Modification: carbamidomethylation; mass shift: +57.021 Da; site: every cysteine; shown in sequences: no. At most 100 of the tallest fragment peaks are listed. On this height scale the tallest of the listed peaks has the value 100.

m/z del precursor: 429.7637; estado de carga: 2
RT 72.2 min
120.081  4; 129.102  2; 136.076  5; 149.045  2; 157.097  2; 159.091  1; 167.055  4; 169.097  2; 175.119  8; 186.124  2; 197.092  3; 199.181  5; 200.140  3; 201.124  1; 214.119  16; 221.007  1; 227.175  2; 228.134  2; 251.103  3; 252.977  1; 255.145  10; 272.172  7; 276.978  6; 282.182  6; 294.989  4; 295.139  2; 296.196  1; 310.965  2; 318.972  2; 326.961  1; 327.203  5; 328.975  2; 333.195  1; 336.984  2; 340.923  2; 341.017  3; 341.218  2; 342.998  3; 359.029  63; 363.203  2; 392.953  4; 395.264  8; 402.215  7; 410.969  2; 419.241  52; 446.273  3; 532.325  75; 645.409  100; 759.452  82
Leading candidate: VNLIFPR (very high, 99%)
Mods: none; Theoretical neutral mass: 857.5123 Da; Precursor error: +0.6 ppm; Share of listed intensity explained: 73%; Bonds covered: 6 of 6; Species: Homo sapiens; Precursor neutral mass: 857.513 Da
Fragment annotation:
imm(F) 120.081
y1 175.119
a2 186.124
b2-NH3 197.092
int LI-CO 199.181
int NL-CO 200.140
b2 214.119
int LI 227.175
int NL 228.134
y2-NH3 255.145
y2 272.172
b3 327.203
int NLI 341.218
y3-NH3 402.215
y3 419.241
y4 532.325
y5 645.409
y6 759.452

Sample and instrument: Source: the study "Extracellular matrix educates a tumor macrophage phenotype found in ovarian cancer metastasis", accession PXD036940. Origin (species): Homo sapiens. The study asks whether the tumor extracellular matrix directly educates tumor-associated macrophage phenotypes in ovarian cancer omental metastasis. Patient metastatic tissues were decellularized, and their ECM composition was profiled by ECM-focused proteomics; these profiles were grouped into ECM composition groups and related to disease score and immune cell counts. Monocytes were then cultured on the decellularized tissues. Recorded for this sample: clinical group: ovarian cancer metastasis; extract: ECM enrichment, urea solubilization, trypsin digest. The peptides result from digestion with trypsin. Spectra were acquired on Q Exactive.